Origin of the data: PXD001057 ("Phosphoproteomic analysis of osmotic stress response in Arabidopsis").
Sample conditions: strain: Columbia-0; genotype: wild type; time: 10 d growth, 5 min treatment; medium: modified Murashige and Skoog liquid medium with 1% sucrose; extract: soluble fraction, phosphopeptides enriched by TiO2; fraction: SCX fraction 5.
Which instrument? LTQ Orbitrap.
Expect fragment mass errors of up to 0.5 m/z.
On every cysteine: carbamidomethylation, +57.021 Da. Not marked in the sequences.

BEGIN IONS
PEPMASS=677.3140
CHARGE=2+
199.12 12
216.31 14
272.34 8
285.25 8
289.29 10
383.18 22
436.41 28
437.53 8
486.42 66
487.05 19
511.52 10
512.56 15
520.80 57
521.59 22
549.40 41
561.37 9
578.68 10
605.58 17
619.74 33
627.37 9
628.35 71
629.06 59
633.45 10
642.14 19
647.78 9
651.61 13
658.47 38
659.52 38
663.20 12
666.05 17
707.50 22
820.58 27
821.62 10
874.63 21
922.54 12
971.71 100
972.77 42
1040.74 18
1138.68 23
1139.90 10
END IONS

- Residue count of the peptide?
  Number of residues: 11.

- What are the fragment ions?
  {"y(2)+": 289.29, "y(3)+": 436.41, "y(4)+": 549.40, "y(7)+": 874.63, "y(8)+": 971.71, "y(8)++": 486.42, "y(9)+": 1138.68, "b(2)+": 216.31, "b(3)+": 383.18, "y(2)-NH3+": 272.34, "y(9)-H3PO4+": 1040.74, "y(9)-H3PO4++": 520.80, "b(2)-NH3+": 199.12, "b(3)-H3PO4+": 285.25, "b(6)-H2O+": 658.47, "b(7)-H3PO4+": 707.50, "b(8)-H3PO4+": 820.58, "precursor-H3PO4++": 628.35, "y(3)+ isotope": 437.53, "b(8)-H3PO4+ isotope": 821.62, "y(8)+ isotope": 972.77}

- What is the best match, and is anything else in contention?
  SQS(ph)PPVELFNR (almost certain, 99%)